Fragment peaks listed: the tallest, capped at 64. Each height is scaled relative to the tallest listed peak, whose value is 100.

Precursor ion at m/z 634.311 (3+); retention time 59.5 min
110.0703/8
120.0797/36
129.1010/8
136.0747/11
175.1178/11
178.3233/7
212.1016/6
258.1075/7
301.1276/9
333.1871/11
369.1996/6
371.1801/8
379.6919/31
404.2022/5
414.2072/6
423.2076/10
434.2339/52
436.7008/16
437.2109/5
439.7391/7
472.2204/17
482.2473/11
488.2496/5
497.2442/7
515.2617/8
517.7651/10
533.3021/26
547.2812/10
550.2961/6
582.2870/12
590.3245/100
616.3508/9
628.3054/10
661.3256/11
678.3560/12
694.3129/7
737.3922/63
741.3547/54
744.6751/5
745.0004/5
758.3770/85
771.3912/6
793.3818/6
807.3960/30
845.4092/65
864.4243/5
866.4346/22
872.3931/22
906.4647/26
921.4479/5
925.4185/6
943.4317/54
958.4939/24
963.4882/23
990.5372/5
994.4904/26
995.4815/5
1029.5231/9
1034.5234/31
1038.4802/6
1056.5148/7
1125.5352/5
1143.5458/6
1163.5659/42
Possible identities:
1) HYITPEMALSPNIGSDR, 99%
Mods: none
Calculated mass: 1899.9149 Da
Bonds covered: 10 of 16
Precursor neutral mass: 1899.911 Da
Stretches of unproven order: H1-Y2, I3-T4, P5-E6, I13-D16
Fragment matches: [(110.0703, "imm. H"), (136.0747, "imm. Y"), (175.1178, "y1+"), (212.1016, "int(PN)"), (301.1276, "b2+"), (371.1801, "b6++"), (379.6919, "y7++"), (423.2076, "y8++"), (436.7008, "b7++"), (472.2204, "b8++"), (497.2442, "b4-H2O+"), (515.2617, "b4+"), (547.2812, "y5+"), (628.3054, "p-H2O+++"), (661.3256, "y6+"), (741.3547, "b6+"), (758.3770, "y7+"), (845.4092, "y8+"), (872.3931, "b7+"), (925.4185, "b8-H2O+"), (943.4317, "b8+"), (958.4939, "y9+"), (1029.5231, "y10+"), (1056.5148, "b9+"), (1125.5352, "b10-H2O+"), (1143.5458, "b10+")]

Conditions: Species in the dataset: Yarrowia lipolytica and Rhodotorula toruloides. Proteolysis was carried out with trypsin. The fragments were produced by HCD.